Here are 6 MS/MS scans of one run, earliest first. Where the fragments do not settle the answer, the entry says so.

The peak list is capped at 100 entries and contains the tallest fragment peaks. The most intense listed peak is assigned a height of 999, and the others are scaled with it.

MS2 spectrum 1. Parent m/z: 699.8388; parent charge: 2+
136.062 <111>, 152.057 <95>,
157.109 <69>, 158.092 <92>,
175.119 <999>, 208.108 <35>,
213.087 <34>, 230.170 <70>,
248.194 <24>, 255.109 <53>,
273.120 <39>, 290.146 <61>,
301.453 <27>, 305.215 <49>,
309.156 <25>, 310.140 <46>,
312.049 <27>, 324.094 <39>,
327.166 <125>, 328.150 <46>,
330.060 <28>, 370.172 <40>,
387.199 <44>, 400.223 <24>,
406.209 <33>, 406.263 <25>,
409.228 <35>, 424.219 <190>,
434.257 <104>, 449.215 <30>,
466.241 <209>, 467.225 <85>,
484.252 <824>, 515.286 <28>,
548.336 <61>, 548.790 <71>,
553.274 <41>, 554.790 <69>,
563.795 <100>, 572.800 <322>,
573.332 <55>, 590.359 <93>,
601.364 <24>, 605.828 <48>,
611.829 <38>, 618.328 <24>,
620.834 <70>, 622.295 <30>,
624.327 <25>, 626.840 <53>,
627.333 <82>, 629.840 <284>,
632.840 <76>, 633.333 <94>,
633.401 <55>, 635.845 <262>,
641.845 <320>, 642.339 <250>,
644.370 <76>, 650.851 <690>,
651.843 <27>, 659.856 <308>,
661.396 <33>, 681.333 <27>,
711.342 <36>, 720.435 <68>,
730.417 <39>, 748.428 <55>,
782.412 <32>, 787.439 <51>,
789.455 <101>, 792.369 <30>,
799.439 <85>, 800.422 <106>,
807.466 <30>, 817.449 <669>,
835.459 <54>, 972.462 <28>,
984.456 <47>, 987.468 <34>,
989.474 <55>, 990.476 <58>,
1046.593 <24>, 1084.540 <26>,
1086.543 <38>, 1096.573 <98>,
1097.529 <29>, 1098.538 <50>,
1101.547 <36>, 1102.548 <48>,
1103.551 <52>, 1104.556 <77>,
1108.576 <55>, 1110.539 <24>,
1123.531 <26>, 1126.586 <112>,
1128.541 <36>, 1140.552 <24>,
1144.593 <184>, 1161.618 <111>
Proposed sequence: [TMTpro]-ERASS[Phospho]PPDR (very strong)
Precursor mass error: +0.4 ppm
Stretches of unproven order: none
Annotated peaks: {"157.11": "y1-H2O", "158.09": "y1-NH3", "175.12": "y1", "213.09": "internal PD", "273.12": "y2-NH3", "290.15": "y2", "305.22": "intact tag", "310.14": "internal PPD", "370.17": "y3-NH3", "387.20": "y3", "406.26": "a1", "409.23": "b5-H3PO4++", "434.26": "b1", "449.22": "b5-H2O++", "466.24": "y4-H2O", "467.23": "y4-NH3", "484.25": "y4", "553.27": "y5-H3PO4", "563.80": "b8-H3PO4++", "573.33": "b2-NH3", "590.36": "b2", "633.40": "a3", "644.37": "b3-NH3", "650.85": "precursor-H3PO4++", "661.40": "b3", "711.34": "y7-H3PO4", "720.44": "a4", "730.42": "b4-H2O", "748.43": "b4", "817.45": "b5-H3PO4", "1126.59": "b8-H3PO4"}

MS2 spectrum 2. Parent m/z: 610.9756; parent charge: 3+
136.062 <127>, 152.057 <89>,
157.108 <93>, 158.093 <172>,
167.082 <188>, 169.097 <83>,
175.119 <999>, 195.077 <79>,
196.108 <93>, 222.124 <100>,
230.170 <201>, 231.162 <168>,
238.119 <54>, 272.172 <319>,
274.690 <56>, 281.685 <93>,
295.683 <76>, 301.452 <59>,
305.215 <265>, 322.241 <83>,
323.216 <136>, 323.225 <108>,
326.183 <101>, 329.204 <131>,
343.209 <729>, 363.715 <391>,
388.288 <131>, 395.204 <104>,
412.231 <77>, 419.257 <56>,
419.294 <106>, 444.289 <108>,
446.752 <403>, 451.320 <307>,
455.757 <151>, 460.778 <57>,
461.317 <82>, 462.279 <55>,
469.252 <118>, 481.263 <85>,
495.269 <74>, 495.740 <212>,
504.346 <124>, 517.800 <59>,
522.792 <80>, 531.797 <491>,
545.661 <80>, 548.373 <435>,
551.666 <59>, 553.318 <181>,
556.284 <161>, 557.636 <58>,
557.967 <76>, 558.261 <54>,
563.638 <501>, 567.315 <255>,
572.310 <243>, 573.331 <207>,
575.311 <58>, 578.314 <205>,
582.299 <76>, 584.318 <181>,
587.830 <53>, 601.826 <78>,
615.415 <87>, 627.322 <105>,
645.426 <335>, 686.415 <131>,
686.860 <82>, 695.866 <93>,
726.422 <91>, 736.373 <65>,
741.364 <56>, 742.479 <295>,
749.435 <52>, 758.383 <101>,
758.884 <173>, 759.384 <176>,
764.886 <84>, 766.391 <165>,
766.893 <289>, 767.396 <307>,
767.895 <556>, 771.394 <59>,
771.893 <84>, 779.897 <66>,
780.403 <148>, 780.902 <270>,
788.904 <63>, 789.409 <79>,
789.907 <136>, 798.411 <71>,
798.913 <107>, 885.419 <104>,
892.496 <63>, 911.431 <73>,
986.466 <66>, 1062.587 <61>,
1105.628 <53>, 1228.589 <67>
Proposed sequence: [TMTpro]-RELTGSNASTS[Phospho]PAR (moderate) or [TMTpro]-RELTGSNAS[Phospho]TSPAR (very weak)
Localization is not certain.
Annotated peaks, assuming the first: {"157.11": "y1-H2O", "158.09": "y1-NH3", "175.12": "y1", "231.16": "b1++", "295.68": "b2++", "305.22": "intact tag", "326.18": "y3-NH3", "343.21": "y3", "412.23": "y4-H3PO4", "461.32": "b1", "522.79": "b7-H2O++", "531.80": "b7++", "567.32": "b8++", "573.33": "b2-NH3", "578.31": "precursor-H3PO4+++", "601.83": "b9-H2O++", "686.42": "b3-NH3", "695.87": "b11-H3PO4++", "1062.59": "b7"}

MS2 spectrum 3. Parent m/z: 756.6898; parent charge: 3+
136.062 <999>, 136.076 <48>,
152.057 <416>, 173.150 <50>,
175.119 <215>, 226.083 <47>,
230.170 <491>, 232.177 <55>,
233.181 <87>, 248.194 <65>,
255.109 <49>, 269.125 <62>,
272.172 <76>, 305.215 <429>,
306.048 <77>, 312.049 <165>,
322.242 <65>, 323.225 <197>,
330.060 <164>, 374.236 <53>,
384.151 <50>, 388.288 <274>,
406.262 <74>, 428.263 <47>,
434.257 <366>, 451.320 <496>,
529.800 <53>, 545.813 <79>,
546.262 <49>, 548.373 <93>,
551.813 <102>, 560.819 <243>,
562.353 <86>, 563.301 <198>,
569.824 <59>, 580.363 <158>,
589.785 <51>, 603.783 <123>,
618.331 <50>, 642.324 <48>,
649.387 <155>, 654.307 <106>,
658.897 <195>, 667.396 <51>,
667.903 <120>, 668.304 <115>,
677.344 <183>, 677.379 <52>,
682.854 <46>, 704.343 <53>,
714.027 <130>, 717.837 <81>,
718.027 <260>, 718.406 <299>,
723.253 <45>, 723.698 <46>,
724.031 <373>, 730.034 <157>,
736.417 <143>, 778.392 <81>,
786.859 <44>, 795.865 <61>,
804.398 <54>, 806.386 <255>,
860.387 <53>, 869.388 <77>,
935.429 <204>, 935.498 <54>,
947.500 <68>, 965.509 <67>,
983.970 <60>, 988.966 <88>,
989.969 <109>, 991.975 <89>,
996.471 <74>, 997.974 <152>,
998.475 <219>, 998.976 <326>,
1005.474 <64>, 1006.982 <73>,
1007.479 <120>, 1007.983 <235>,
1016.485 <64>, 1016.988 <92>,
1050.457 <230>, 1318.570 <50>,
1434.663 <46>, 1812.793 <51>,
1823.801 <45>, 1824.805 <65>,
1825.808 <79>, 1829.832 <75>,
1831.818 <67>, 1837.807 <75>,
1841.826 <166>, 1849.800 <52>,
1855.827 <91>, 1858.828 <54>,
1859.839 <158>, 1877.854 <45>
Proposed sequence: [TMTpro]-EENEEDREVS[Phospho]SEK[TMTpro] (weak) or [TMTpro]-EENEEDREVSS[Phospho]EK[TMTpro] (weak)
Localization is not certain.
Annotated peaks, assuming the first: {"305.22": "intact tag", "406.26": "a1", "434.26": "b1", "451.32": "y1", "560.82": "y7-H3PO4++", "562.35": "y2-H2O", "563.30": "b2", "580.36": "y2", "603.78": "b7++", "618.33": "y8-H3PO4++", "649.39": "y3-H2O", "667.40": "y3", "668.30": "b8++", "677.34": "b3", "682.85": "y9-H3PO4++", "717.84": "b9++", "724.03": "precursor-H3PO4+++", "736.42": "y4-H3PO4", "778.39": "a4", "795.87": "b11-H3PO4++", "804.40": "y11-H3PO4++", "806.39": "b4", "860.39": "b12-H3PO4++", "935.43": "b5", "1050.46": "b6", "1318.57": "b8-NH3", "1434.66": "b9"}

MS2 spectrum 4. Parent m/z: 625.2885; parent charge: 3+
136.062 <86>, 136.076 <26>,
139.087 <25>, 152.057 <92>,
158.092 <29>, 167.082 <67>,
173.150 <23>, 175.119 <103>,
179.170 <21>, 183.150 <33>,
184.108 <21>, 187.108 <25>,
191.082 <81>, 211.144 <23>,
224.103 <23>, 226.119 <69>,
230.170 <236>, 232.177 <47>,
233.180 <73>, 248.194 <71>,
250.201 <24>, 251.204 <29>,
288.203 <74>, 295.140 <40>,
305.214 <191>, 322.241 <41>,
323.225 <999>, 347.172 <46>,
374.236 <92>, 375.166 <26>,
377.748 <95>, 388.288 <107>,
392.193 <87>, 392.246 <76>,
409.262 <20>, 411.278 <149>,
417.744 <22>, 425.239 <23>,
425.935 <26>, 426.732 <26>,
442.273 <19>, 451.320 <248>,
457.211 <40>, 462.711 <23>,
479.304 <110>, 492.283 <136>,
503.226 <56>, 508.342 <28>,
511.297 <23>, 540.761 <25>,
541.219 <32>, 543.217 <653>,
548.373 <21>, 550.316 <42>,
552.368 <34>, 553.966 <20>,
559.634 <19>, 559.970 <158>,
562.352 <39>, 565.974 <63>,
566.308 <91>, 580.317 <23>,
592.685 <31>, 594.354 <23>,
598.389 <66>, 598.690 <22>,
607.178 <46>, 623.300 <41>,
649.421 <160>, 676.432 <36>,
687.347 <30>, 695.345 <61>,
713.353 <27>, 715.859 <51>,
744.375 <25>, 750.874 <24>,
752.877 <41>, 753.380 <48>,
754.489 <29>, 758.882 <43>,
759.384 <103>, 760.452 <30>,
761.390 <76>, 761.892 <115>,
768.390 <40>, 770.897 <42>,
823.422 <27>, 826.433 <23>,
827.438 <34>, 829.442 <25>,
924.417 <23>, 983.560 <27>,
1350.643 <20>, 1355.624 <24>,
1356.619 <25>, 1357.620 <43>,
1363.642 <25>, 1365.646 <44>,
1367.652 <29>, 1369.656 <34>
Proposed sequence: [TMTpro]-S[Phospho]HS[Phospho]DNDRFK[TMTpro] (strong)
Precursor mass error: +1.0 ppm
Stretches of unproven order: S1-D4, N5-D6
Annotated peaks: {"305.21": "intact tag", "377.75": "y3++", "451.32": "y1", "492.28": "y5++", "511.30": "b2-H3PO4", "598.39": "y2", "754.49": "y3", "983.56": "y5"}

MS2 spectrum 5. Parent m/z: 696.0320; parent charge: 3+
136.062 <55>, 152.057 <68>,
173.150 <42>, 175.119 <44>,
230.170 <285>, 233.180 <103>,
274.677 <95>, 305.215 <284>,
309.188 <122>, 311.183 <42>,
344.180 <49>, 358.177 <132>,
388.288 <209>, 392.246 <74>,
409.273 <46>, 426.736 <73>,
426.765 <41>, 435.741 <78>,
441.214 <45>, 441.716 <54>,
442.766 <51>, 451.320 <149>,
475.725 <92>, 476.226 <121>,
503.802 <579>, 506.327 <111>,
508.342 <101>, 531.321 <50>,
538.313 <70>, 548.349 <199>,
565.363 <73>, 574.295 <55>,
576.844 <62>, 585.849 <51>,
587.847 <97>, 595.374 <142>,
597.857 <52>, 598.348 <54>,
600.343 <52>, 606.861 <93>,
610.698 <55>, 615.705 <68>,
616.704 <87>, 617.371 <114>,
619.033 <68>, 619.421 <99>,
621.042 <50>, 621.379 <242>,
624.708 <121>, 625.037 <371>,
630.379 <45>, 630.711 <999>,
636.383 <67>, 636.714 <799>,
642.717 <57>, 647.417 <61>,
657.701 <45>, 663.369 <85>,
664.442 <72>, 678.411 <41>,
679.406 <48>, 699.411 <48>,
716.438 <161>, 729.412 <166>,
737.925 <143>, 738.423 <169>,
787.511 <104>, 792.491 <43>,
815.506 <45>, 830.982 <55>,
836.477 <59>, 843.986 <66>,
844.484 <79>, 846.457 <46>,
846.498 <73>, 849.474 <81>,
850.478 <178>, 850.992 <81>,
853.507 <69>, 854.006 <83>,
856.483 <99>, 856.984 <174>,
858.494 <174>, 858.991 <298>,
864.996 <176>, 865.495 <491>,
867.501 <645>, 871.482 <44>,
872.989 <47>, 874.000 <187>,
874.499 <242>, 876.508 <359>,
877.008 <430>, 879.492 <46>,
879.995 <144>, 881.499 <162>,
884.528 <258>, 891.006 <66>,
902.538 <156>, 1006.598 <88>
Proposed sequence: [TMTpro]-SRVS[Phospho]VS[Phospho]PGRTSGK[TMTpro] (strong) or [TMTpro]-SRVS[Phospho]VSPGRT[Phospho]SGK[TMTpro] (very weak)
Localization is not certain.
Precursor mass error: +5.3 ppm
Stretches of unproven order: S4-S6, P7-G8, R9-T10
Annotated peaks, assuming the first: {"274.68": "b2++", "305.22": "intact tag", "392.25": "b1", "426.77": "y5++", "451.32": "y1", "503.80": "y7++", "508.34": "y2", "531.32": "b2-NH3", "538.31": "y8-H3PO4++", "548.35": "b2", "587.85": "y9-H3PO4++", "595.37": "y3", "619.42": "a3", "647.42": "b3", "663.37": "precursor-H3PO4+++", "678.41": "y4-H2O", "716.44": "b4-H3PO4", "815.51": "b5-H3PO4", "1006.60": "y7"}

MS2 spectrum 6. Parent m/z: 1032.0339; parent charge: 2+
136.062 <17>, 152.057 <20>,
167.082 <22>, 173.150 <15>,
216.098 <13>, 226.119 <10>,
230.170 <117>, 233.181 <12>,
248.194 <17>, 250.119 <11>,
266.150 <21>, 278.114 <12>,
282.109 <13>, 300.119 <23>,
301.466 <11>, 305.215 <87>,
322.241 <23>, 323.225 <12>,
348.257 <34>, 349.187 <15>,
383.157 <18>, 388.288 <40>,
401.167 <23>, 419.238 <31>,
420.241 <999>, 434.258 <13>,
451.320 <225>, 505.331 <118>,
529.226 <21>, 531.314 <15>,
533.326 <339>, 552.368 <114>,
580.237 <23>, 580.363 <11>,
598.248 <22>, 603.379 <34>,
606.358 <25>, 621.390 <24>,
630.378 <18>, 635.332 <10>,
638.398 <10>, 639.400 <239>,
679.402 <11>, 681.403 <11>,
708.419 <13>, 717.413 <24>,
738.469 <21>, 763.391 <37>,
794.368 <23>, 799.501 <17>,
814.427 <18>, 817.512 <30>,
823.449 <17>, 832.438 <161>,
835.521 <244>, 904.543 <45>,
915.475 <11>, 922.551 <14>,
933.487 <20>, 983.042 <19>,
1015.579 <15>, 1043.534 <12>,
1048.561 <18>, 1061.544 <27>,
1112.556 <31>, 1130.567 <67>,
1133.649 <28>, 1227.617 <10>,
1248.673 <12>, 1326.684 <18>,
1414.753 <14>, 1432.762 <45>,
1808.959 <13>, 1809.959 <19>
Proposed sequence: [TMTpro]-DIPSDTQS[Phospho]PVSTK[TMTpro] (very strong)
Precursor mass error: +2.5 ppm
Stretches of unproven order: none
Annotated peaks: {"282.11": "internal PSD-H2O", "300.12": "internal PSD", "305.22": "intact tag", "401.17": "internal PSDT", "420.24": "b1", "451.32": "y1", "505.33": "a2", "529.23": "internal PSDTQ", "533.33": "b2", "552.37": "y2", "621.39": "y3-H2O", "630.38": "b3", "639.40": "y3", "717.41": "b4", "738.47": "y4", "814.43": "b5-H2O", "817.51": "y5-H2O", "832.44": "b5", "835.52": "y5", "904.54": "y6-H3PO4", "915.48": "b6-H2O", "933.49": "b6", "983.04": "precursor-H3PO4++", "1043.53": "b7-H2O", "1061.54": "b7", "1133.65": "y8-H3PO4", "1227.62": "b9-H3PO4", "1248.67": "y9-H3PO4", "1326.68": "b10-H3PO4", "1432.76": "y11-H3PO4"}

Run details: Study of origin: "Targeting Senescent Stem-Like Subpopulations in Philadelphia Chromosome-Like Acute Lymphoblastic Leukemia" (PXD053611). The sample derives from Mus musculus. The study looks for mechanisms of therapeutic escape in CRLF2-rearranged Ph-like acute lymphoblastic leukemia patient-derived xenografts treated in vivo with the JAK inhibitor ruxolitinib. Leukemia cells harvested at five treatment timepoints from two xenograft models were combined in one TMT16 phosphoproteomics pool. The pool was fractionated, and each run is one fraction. Recorded for this sample: run type: fraction series; material: leukemia cells from xenograft; health: CRLF2-rearranged Ph-like B-cell acute lymphoblastic leukemia; treatment: ruxolitinib in vivo; extract: TiO2 phosphopeptide enrichment; mixed channels: ruxolitinib 0, 3, 7, 28, 56 days in two xenograft models; fraction: 9. Cleaved with trypsin. How were the spectra acquired? On Q Exactive HF, using HCD.